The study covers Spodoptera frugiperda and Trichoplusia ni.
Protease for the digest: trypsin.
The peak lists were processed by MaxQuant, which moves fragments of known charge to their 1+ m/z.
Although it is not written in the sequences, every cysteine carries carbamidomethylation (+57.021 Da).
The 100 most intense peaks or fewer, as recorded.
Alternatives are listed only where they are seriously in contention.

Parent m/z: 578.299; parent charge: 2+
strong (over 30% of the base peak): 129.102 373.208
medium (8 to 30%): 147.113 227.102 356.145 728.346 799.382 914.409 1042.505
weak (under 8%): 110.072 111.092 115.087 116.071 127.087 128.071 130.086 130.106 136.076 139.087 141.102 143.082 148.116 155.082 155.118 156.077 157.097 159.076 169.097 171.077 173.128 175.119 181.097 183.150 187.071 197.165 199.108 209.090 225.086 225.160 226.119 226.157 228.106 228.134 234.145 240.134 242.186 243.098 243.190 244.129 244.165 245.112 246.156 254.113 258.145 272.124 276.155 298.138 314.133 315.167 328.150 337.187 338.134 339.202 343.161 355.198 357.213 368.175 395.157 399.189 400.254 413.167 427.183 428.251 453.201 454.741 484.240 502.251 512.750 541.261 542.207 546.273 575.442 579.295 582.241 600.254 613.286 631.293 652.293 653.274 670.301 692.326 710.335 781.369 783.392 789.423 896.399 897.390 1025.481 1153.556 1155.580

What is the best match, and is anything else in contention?
1. LKDAPEEPEK: 0.99

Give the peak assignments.
129.102	y1-H2O
130.086	y1-NH3
130.106	y1-H2O 13C
141.102	int(AP-CO)
147.113	y1
148.116	y1 13C
159.076	int(DA-CO)
169.097	int(AP)
187.071	int(DA)
199.108	int(PE-CO)
209.090	int(PE-H2O)
225.160	b2-NH3
227.102	int(PE)
228.106	int(PE) 13C
242.186	b2
243.190	b2 13C
244.129	int(KD)
258.145	y2-H2O
276.155	y2
298.138	int(APE)
315.167	int(KDA)
338.134	int(PEE-H2O)
339.202	b3-H2O
355.198	y3-H2O
356.145	int(PEE)
357.213	b3
373.208	y3
400.254	a4
413.167	int(DAPE)
427.183	int(APEE)
428.251	b4
453.201	int(PEEP)
484.240	y4-H2O
502.251	y4
512.750	y9-H2O++
582.241	int(PEEPE)
613.286	y5-H2O
631.293	y5
710.335	y6-H2O
728.346	y6
781.369	y7-H2O
783.392	b7
799.382	y7
896.399	y8-H2O
897.390	y8-NH3
914.409	y8
1025.481	y9-NH3
1042.505	y9

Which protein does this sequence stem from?
26S proteasome regulatory subunit 7 (LOC118271650, A0A9R0D7L7, Spodoptera frugiperda), residues 12 to 21 (shared; other genes: 1).

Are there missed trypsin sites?
Yes, 1; the enzyme did not cut after K2.

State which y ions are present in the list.
y1, y2, y3, y4, y5, y6, y7, y8 and y9.